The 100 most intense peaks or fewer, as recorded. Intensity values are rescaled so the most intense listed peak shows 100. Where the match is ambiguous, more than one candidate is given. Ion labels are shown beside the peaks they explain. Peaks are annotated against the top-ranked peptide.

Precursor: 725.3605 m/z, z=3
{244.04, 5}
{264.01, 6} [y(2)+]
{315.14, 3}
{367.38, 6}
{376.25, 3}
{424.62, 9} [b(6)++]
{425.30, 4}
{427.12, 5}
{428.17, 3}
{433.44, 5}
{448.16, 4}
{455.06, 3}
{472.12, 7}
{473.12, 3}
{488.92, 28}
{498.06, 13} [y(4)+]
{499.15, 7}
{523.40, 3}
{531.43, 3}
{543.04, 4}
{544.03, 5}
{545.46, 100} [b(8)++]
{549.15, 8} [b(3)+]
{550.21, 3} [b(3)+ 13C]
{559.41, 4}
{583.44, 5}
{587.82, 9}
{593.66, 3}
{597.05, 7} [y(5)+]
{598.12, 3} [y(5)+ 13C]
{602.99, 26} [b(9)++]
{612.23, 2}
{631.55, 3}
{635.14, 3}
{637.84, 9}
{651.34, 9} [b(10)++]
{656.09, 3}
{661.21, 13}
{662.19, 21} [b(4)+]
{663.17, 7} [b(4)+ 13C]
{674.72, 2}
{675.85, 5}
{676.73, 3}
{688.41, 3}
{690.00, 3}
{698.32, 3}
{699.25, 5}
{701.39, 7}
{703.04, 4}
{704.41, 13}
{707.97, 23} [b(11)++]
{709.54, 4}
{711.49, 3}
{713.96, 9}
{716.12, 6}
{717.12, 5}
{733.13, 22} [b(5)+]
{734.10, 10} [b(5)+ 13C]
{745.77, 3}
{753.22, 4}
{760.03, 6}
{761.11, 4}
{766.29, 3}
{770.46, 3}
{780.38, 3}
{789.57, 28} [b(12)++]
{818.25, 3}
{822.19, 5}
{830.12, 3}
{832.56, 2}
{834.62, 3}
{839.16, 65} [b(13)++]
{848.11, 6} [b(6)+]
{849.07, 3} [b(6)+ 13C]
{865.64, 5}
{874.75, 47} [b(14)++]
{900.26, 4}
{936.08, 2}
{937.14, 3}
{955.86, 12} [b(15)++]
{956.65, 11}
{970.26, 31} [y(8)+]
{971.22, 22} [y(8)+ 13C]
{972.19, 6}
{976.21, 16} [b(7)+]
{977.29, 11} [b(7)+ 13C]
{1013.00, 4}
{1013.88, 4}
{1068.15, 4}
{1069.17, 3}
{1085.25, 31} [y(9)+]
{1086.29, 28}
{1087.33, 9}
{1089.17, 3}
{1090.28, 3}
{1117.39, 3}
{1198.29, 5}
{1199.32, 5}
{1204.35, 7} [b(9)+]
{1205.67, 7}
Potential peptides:
* [+229.1629]-DGFLADQLDPIYVAYNM (high, 99%)
Calculated monoisotopic mass: 2173.0604 Da
Mass error: -0.4 ppm
Matched intensity: 59%
Bond coverage: 13 of 16

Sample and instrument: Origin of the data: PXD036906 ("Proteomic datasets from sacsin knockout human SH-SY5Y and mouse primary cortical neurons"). This one is from Mus musculus. Proteins were cut into peptides with trypsin. Fragmentation | CID. Fragment m/z values are accurate only to about 0.5.